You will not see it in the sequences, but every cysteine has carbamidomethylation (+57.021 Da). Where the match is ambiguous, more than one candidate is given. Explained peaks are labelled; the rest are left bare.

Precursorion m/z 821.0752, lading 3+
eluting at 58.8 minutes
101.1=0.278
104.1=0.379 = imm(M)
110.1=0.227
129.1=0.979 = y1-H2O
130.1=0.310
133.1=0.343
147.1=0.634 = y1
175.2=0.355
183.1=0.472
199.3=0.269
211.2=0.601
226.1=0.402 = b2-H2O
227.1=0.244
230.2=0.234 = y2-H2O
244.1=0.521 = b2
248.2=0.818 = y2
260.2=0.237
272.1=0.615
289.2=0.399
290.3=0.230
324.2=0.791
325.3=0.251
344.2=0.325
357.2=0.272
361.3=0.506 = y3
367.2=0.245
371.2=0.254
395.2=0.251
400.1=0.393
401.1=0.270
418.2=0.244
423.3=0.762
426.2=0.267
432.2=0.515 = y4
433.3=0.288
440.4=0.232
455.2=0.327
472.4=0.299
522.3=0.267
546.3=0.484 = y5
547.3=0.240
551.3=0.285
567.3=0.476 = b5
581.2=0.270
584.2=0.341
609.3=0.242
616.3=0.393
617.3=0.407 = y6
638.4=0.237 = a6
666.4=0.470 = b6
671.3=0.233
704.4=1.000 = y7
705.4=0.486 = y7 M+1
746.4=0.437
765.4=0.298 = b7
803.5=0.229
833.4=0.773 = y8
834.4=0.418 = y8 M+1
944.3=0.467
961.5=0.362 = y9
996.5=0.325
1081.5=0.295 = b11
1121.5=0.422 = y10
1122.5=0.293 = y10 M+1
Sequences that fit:
#1 DKPIIVVDGSGMQCQESANALTK: 99%
Chemical formula: C102H173N29O37S2 | Precursor mass error: +2.0 ppm | Share of listed intensity explained: 45% | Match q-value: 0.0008 | Precursor neutral mass: 2460.204 Da | Residues the ladder does not order: D1-K2, P3-I5, D8-G11, M12-Q13

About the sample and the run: Sample from Salmonella phage SPN3US. Cells pelleted, boiled in SDS buffer, separated on 12% SDS-PAGE, each lane cut into six slices, reduced (TCEP), alkylated (iodoacetamide), trypsin digested in gel; HPLC-ESI-MS/MS on Orbitrap Fusion Lumos. The proteins underwent trypsin digestion. MS/MS acquired on Orbitrap Fusion Lumos. Fragments were measured at unit resolution, so match them within 0.5 m/z.